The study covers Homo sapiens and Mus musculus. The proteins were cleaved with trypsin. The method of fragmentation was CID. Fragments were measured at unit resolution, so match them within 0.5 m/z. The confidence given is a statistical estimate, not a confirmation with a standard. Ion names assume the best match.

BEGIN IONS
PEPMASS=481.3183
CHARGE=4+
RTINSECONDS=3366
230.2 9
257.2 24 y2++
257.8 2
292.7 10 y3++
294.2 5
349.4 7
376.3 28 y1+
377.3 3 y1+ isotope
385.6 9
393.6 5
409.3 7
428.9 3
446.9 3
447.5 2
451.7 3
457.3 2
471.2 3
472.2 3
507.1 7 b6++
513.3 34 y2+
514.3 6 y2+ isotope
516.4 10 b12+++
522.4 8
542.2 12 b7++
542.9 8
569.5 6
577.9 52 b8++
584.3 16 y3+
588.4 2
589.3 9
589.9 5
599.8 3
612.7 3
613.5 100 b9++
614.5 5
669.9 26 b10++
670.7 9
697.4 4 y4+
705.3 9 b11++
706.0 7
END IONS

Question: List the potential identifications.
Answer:
#1 (+229.16)-K(+229.16)VVAGVAAALAHK(+229.16) (confident, 99%)

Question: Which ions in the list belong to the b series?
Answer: b6, b7, b8, b9, b10, b11 and b12.